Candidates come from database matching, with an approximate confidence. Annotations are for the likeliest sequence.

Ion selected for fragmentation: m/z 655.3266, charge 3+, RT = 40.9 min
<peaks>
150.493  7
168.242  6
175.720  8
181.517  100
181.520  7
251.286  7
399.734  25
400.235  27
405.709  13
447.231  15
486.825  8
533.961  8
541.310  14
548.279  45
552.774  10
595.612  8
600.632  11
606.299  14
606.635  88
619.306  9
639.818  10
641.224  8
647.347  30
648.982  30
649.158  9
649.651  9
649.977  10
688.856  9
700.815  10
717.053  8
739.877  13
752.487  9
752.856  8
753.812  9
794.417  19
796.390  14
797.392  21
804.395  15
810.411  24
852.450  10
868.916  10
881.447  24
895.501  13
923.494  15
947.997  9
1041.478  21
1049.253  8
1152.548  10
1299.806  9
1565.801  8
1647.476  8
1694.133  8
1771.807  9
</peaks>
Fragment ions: 447.231 (y4), 548.279 (y5 +T), 647.347 (y6 +V), 794.417 (y7 +F), 881.447 (y8 +S), 1041.478 (y9 +C[Carbamidomethyl]), 606.299 (y11 2+ +GL), 541.310 (b5), 810.411 (b8 +PDG), 405.709 (b8 2+), 923.494 (b9 +L), 1152.548 (b11-H2O), 895.501 (a9), 649.651 (precursor-NH3 3+)
Suggested sequence: IREAAPDGLC[Carbamidomethyl]SFVTGTNR (0.99)
Elemental formula: C82H134N26O28S
Monoisotopic mass: 1962.9582 Da
Precursor mass error: -0.1 ppm
Matched intensity: 31%
Bond coverage: 9 of 17
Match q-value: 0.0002
Organism: Chlamydomonas reinhardtii
Stretches of unproven order: I1-A5, P6-D7, G15-R18

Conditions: organism=Chlamydomonas reinhardtii. Recorded for this sample: strain: CC-4422 (dhc1b-3, mt+); genotype: dhc1b-3 temperature-sensitive dynein-2 heavy chain mutant; material: cilia; treatment: 34 °C for 10 hours, in situ DSSO cross-linking; medium: Tris-acetate-phosphate (TAP); extract: DSSO cross-linked peptides, size exclusion chromatography fraction; fraction: SEC C4. The digestion used trypsin. Source instrument: Orbitrap Eclipse.